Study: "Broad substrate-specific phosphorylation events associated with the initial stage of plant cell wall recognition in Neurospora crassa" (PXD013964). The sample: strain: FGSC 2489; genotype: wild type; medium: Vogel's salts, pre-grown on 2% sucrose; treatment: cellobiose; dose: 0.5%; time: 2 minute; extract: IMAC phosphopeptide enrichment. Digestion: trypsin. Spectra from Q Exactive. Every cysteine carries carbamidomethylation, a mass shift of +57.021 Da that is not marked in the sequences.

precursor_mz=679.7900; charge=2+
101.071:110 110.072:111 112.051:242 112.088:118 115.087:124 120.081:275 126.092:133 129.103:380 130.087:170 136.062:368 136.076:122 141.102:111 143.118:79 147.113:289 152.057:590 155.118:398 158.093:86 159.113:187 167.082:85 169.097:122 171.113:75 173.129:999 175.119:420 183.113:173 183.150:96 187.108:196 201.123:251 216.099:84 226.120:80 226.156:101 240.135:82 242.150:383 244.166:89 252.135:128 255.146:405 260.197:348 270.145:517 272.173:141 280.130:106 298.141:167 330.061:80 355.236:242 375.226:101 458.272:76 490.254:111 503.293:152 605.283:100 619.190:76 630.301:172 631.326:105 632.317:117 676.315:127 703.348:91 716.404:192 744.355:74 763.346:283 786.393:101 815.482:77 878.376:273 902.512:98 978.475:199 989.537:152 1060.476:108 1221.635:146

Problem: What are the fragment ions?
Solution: 129.103 -> y1-H2O; 130.087 -> y1-NH3; 147.113 -> y1; 173.129 -> a2; 183.113 -> b2-H2O; 201.123 -> b2; 260.197 -> y2; 270.145 -> b3-H3PO4; 375.226 -> y3; 490.254 -> y4; 605.283 -> y5; 676.315 -> y6; 763.346 -> y7; 878.376 -> y8; 1060.476 -> y10-H3PO4

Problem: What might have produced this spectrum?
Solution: SLS[Phospho]LDSADDDLK (90%) or S[Phospho]LSLDSADDDLK (5%)

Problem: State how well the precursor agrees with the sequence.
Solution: Calculated m/z: 679.7898; error: +0.3 ppm.

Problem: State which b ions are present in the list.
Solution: b2.